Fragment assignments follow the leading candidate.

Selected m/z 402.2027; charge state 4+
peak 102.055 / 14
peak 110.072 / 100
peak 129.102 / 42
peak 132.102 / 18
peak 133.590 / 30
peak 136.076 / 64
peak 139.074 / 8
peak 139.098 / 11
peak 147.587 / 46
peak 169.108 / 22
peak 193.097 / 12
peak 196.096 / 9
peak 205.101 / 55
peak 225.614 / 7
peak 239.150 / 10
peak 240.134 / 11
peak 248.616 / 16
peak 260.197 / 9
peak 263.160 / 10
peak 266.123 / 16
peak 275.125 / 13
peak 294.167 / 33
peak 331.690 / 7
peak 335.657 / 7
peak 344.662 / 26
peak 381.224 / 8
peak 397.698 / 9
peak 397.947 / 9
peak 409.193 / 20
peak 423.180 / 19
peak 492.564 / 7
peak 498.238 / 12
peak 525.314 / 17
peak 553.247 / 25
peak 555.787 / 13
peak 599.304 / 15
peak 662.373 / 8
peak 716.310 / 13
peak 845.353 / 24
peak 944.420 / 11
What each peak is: 132.102 y1, 260.197 y2, 525.314 y4, 263.160 y4++, 662.373 y5, 331.690 y5++, 381.224 y6++, 555.787 y9++, 599.304 y10++, 294.167 b2, 147.587 b2++, 409.193 b3, 205.101 b3++, 248.616 b4++, 553.247 b5, 716.310 b6, 845.353 b7, 423.180 b7++, 944.420 b8, 139.074 b2-NH3++, 196.096 b3-H2O++, 397.698 p-H2O++++, 397.947 p-NH3++++, 266.123 internal-HQ, 275.125 internal-HH, 102.055 immonium E, 110.072 immonium H, 136.076 immonium Y
Leading candidate: RHDSGYEVHHQKL
ID confidence: near certain, 99%
Calculated monoisotopic mass: 1604.7808 Da
Mass error: +0.6 ppm
Backbone bonds with an ion: 10 of 12
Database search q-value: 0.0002
Protein match: Amyloid-beta precursor protein (APP, P05067)
Protein positions: 676-688
Protein's organism: Homo sapiens
Observed mass: 1604.782 Da
Residues whose order the peaks leave open: R1-H2, H10-Q11

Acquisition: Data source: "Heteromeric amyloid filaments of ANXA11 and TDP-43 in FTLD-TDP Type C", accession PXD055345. Sample source (organism): Homo sapiens. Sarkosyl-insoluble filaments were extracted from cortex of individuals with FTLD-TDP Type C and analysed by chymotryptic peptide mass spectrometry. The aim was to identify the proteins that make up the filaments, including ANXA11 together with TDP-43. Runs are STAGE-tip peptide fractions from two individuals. Experimental condition: material: prefrontal cortex, sarkosyl-insoluble filament extract; clinical group: FTLD-TDP type C; extract: sarkosyl-insoluble, chymotrypsin digest; fraction: 4. Protease: chymotrypsin. Instrument: Q Exactive Plus (fragmentation by HCD).